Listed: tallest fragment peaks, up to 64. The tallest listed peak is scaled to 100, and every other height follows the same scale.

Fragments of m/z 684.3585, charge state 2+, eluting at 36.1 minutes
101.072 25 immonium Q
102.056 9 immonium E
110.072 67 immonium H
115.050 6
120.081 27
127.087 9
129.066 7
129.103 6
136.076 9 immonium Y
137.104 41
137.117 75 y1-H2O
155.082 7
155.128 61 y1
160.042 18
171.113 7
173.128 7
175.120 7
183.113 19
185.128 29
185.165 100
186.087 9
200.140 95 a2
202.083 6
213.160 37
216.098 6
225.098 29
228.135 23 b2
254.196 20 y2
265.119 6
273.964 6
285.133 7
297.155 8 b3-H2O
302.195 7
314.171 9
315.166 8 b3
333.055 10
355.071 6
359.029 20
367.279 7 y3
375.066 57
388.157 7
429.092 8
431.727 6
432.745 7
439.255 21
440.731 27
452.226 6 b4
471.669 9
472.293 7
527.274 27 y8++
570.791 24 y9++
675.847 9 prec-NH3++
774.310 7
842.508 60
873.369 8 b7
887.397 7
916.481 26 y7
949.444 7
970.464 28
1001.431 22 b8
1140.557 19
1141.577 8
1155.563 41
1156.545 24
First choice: NISHYEEQLVK(+8.01) (99%)
Chemical formula: C54[13C]6H94N14[15N]2O20
Calculated monoisotopic mass: 1366.6972 Da
Precursor error: +3.8 ppm
Cleavages seen: 7 of 10
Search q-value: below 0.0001

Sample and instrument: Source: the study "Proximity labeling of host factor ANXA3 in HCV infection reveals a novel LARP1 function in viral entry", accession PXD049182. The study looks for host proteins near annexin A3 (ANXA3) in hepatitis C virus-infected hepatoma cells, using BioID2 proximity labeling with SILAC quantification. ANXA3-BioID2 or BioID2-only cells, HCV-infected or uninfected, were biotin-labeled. Digestion of the proteins employed trypsin. Tandem mass spectra were obtained on Q Exactive by means of HCD fragmentation.